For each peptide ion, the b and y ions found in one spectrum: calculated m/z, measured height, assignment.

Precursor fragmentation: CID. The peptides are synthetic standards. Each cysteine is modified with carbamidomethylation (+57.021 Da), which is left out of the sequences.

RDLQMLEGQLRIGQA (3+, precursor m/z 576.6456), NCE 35
[218.114,30] = y2
[275.135,50] = y3
[329.206,10] = y6^2
[379.205,100] = b6^2
[385.219,10] = b3
[388.219,220] = y4
[393.235,20] = y7^2
[421.746,70] = y8^2
[443.726,160] = b7^2
[472.237,80] = b8^2
[486.267,50] = y9^2
[513.278,90] = b4
[536.266,190] = b9^2
[542.809,100] = y10^2
[544.320,260] = y5
[592.808,180] = b10^2
[608.329,20] = y11^2
[644.318,110] = b5
[657.404,130] = y6
[670.859,999] = b11^2
[672.359,260] = y12^2
[727.401,529] = b12^2
[728.901,170] = y13^2
[755.912,320] = b13^2
[757.403,190] = b6
[785.463,80] = y7
[786.414,20] = y14^2
[819.941,370] = b14^2
[842.484,100] = y8
[886.445,70] = b7
[943.467,50] = b8
[971.527,50] = y9
[1071.525,10] = b9

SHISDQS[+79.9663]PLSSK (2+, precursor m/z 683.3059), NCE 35
[225.098,809] = b2
[234.145,120] = y2
[321.177,260] = y3
[338.182,989] = b3
[349.660,20] = y6^2
[413.689,30] = y7^2
[425.214,160] = b4
[434.261,40] = y4
[466.679,20] = b8^2
[471.202,20] = y8^2
[514.718,20] = y9^2
[523.221,40] = b9^2
[531.314,959] = y5
[540.241,699] = b5
[566.737,40] = b10^2
[571.260,70] = y10^2
[610.253,110] = b11^2
[639.790,220] = y11^2
[668.300,310] = b6
[698.312,150] = y6
[826.371,90] = y7
[835.298,100] = b7
[932.351,30] = b8
[941.398,200] = y8
[1028.430,999] = y9
[1045.435,250] = b9
[1132.467,50] = b10
[1141.514,789] = y10
[1219.499,70] = b11

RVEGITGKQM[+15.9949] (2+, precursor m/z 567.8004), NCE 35
[166.053,37] = y1
[256.177,25] = b2
[294.112,123] = y2
[357.201,12] = b7^2
[385.219,173] = b3
[421.248,25] = b8^2
[422.207,49] = y3
[442.241,49] = b4
[479.228,99] = y4
[485.277,629] = b9^2
[555.325,247] = b5
[580.276,99] = y5
[656.373,173] = b6
[713.394,148] = b7
[750.381,99] = y7
[841.489,999] = b8
[969.548,148] = b9
[978.492,12] = y9